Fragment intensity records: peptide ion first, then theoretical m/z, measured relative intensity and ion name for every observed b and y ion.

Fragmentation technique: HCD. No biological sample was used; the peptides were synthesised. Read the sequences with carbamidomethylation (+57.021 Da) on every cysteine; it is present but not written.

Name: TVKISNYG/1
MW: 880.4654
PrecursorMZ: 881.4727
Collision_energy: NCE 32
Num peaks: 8
201.12 14 b2
239.10 7 y2
329.22 40 b3
442.30 100 b4
529.33 23 b5
643.38 8 b6
681.36 40 y6
806.44 15 b7

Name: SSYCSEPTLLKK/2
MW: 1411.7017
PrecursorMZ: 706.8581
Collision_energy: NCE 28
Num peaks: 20
147.11 19 y1
175.07 13 b2
275.21 31 y2
338.13 13 b3
388.29 17 y3
498.17 12 b4
501.38 6 y4
538.29 43 y9^2+
585.20 2 b5
602.42 3 y5
619.83 100 y10^2+
663.34 24 y11^2+
699.48 79 y6
714.24 6 b6
828.52 17 y7
915.55 65 y8
1025.42 4 b9
1075.58 47 y9
1138.51 5 b10
1238.64 10 y10

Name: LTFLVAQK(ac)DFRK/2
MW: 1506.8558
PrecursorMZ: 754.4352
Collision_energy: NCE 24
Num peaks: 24
147.11 3 y1
215.14 8 b2
303.21 9 y2
362.21 32 b3
450.28 13 y3
467.76 4 y7^2+
475.29 28 b4
517.29 14 y8^2+
565.31 12 y4
573.84 21 y9^2+
574.36 17 b5
645.40 7 b6
647.37 73 y10^2+
681.38 9 b11^2+
697.89 28 y11^2+
735.41 18 y5
773.46 5 b7
863.47 37 y6
934.51 100 y7
943.56 4 b8
1033.58 62 y8
1146.66 20 y9
1293.73 12 y10
1361.76 8 b11

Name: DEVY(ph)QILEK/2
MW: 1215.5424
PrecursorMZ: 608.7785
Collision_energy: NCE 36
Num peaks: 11
147.11 53 y1
245.08 100 b2
276.16 24 y2
344.15 5 b3
389.24 50 y3
486.74 14 y7^2+
502.32 18 y4
587.17 5 b4
630.38 15 y5
873.41 69 y6
972.48 26 y7

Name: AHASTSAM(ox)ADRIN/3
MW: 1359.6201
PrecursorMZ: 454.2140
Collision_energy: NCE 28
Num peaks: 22
133.06 15 y1
209.10 29 b2
246.14 3 y2
278.13 2 b6^2+
280.14 12 b3
294.66 3 y5^2+
313.65 7 b7^2+
367.17 5 b4
368.18 25 y6^2+
387.17 10 b8^2+
402.25 9 y3
403.69 6 y7^2+
468.22 6 b5
517.27 37 y4
555.25 21 b6
558.25 11 b11^2+
588.31 100 y5
614.79 4 b12^2+
626.29 51 b7
735.35 26 y6
773.32 4 b8
806.38 3 y7